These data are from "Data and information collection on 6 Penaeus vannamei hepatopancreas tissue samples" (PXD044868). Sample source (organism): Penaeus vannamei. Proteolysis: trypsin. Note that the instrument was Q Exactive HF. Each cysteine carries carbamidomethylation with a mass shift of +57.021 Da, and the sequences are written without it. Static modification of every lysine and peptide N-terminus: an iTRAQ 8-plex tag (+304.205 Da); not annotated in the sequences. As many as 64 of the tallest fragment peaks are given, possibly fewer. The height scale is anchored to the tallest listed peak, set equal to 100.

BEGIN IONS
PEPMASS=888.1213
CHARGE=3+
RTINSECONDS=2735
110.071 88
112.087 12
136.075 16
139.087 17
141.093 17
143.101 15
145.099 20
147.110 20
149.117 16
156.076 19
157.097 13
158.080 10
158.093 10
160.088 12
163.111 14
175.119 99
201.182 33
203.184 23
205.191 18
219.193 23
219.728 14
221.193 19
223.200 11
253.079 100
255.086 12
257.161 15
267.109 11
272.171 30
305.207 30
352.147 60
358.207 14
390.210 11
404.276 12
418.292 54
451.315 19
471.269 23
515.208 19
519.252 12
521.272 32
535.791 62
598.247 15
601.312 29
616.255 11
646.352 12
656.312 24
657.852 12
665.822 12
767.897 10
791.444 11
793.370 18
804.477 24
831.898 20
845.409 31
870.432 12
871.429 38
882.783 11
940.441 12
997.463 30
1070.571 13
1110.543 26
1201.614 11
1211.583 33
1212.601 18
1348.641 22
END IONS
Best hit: IGTVEHEMLHTLGFHHEQSR 99%
Mods: only the fixed ones
Formula: C109[13C]7H180N35[15N]O34S
Error: +1.2 ppm
Share of listed intensity explained: 44%
Precursor neutral mass: 2661.342 Da
Annotated peaks:
imm(H) 110.071
imm(R-NH3) 112.087
y1-NH3 158.093
y1 175.119
internal EH 267.109
y3 390.210
b1 418.292
b6²⁺ 471.269
y4 519.252
b7²⁺ 535.791
b8²⁺ 601.312
y5 656.312
b9²⁺ 657.852
y11-H2O²⁺ 665.822
b11-H2O²⁺ 767.897
y6 793.370
b5 804.477
y7 940.441
y8 997.463
b7 1070.571
y9 1110.543
b8 1201.614
y10 1211.583
y11 1348.641